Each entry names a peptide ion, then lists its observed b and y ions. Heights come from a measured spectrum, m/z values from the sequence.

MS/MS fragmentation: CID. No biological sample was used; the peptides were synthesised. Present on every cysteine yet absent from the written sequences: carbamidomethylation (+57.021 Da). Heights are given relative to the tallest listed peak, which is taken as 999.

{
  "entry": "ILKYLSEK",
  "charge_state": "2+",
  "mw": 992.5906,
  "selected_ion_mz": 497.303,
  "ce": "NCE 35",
  "msms": [[147.113,20,"y1"],[227.175,170,"b2"],[276.155,20,"y2"],[355.270,30,"b3"],[363.187,110,"y3"],[384.219,529,"y6²⁺"],[424.250,10,"b7²⁺"],[440.761,360,"y7²⁺"],[476.271,150,"y4"],[518.334,70,"b4"],[631.418,70,"b5"],[639.335,599,"y5"],[718.450,20,"b6"],[767.430,999,"y6"],[847.492,100,"b7"],[880.514,140,"y7"]]
}

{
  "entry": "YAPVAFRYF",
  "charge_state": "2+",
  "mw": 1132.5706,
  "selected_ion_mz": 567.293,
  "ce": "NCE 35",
  "msms": [[166.086,10,"y1"],[235.108,30,"b2"],[329.150,20,"y2"],[401.716,10,"y6²⁺"],[403.221,20,"b7²⁺"],[431.229,20,"b4"],[450.242,999,"y7²⁺"],[484.753,50,"b8²⁺"],[485.251,90,"y3"],[502.266,50,"b5"],[632.319,50,"y4"],[649.334,170,"b6"],[703.356,40,"y5"],[802.425,10,"y6"],[805.436,20,"b7"],[899.477,80,"y7"],[968.499,30,"b8"],[970.515,10,"y8"]]
}

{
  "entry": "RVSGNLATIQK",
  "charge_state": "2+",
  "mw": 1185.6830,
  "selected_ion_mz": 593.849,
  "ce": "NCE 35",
  "msms": [[256.177,51,"b2"],[257.640,333,"b5²⁺"],[275.171,128,"y2"],[388.255,77,"y3"],[400.230,102,"b4"],[422.748,77,"y8²⁺"],[456.767,102,"b9²⁺"],[466.264,256,"y9²⁺"],[489.303,230,"y4"],[514.273,282,"b5"],[515.798,999,"y10²⁺"],[520.796,256,"b10²⁺"],[560.340,410,"y5"],[627.357,230,"b6"],[698.394,384,"b7"],[787.467,77,"y7"],[799.442,410,"b8"],[844.489,102,"y8"],[912.526,871,"b9"],[931.521,128,"y9"],[1030.589,77,"y10"],[1040.585,768,"b10"]]
}

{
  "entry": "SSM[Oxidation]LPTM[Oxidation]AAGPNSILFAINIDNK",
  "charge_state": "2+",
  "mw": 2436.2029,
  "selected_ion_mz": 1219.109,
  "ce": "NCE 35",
  "msms": [[376.183,42,"y3"],[435.191,42,"b4"],[489.267,70,"y4"],[532.244,56,"b5"],[603.310,464,"y5"],[624.353,84,"y11²⁺"],[633.291,42,"b6"],[681.375,42,"y12²⁺"],[716.394,295,"y6"],[758.412,84,"y14²⁺"],[780.327,28,"b7"],[787.431,436,"y7"],[793.930,70,"y15²⁺"],[829.449,56,"y16²⁺"],[851.364,84,"b8"],[902.967,98,"y17²⁺"],[922.401,267,"b9"],[934.499,506,"y8"],[953.491,28,"y18²⁺"],[979.422,141,"b10"],[1002.017,816,"y19²⁺"],[1047.583,450,"y9"],[1058.559,253,"y20²⁺"],[1076.475,169,"b11"],[1132.077,169,"y21²⁺"],[1160.667,225,"y10"],[1175.593,197,"y22²⁺"],[1190.518,324,"b12"],[1247.699,169,"y11"],[1277.550,70,"b13"],[1361.742,84,"y12"],[1390.634,225,"b14"],[1458.795,380,"y13"],[1503.718,197,"b15"],[1515.817,999,"y14"],[1586.854,394,"y15"],[1650.787,183,"b16"],[1657.891,295,"y16"],[1721.824,183,"b17"],[1804.926,56,"y17"],[1834.908,492,"b18"],[1905.974,42,"y18"],[1948.951,42,"b19"]]
}

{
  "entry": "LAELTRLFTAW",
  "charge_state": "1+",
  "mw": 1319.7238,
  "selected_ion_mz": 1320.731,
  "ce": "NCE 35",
  "msms": [[427.255,14,"b4"],[528.303,29,"b5"],[684.404,243,"b6"],[793.436,57,"y6"],[797.488,71,"b7"],[894.483,57,"y7"],[944.556,86,"b8"],[1007.567,999,"y8"],[1045.604,128,"b9"],[1116.641,542,"b10"],[1136.610,86,"y9"],[1207.647,57,"y10"]]
}

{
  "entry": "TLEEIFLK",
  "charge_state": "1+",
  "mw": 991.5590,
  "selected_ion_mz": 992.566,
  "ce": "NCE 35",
  "msms": [[344.182,200,"b3"],[407.265,837,"y3"],[473.224,649,"b4"],[520.349,500,"y4"],[586.308,649,"b5"],[649.392,612,"y5"],[733.377,999,"b6"],[778.435,287,"y6"],[846.461,325,"b7"],[891.519,37,"y7"]]
}

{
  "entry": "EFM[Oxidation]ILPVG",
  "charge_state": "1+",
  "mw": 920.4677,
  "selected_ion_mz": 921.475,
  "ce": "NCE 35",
  "msms": [[385.245,20,"y4"],[424.154,30,"b3"],[537.238,130,"b4"],[645.364,10,"y6"],[650.322,999,"b5"],[747.375,50,"b6"],[846.443,270,"b7"]]
}

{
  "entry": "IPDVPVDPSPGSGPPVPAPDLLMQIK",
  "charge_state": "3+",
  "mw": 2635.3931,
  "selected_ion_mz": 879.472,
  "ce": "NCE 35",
  "msms": [[326.171,30,"b3"],[388.255,10,"y3"],[425.239,120,"b4"],[479.276,100,"y8²⁺"],[514.794,10,"y9²⁺"],[519.296,40,"y4"],[563.320,380,"y10²⁺"],[612.855,20,"y11²⁺"],[621.361,180,"b6"],[632.380,40,"y5"],[661.381,30,"y12²⁺"],[709.907,480,"y13²⁺"],[736.388,240,"b7"],[738.418,140,"y14²⁺"],[745.464,50,"y6"],[781.934,40,"y15²⁺"],[810.445,20,"y16²⁺"],[833.440,20,"b8"],[858.971,270,"y17²⁺"],[860.491,130,"y7"],[902.487,60,"y18²⁺"],[920.472,200,"b9"],[951.014,190,"y19²⁺"],[957.544,200,"y8"],[1008.527,190,"y20²⁺"],[1017.525,20,"b10"],[1028.581,50,"y9"],[1058.061,20,"y21²⁺"],[1074.547,40,"b11"],[1106.588,180,"y22²⁺"],[1125.634,999,"y10"],[1156.122,20,"y23²⁺"],[1161.579,90,"b12"],[1213.635,20,"y24²⁺"],[1218.600,270,"b13"],[1224.702,30,"y11"],[1262.162,10,"y25²⁺"],[1315.653,10,"b14"],[1321.755,60,"y12"],[1418.808,20,"y13"],[1511.774,220,"b16"]]
}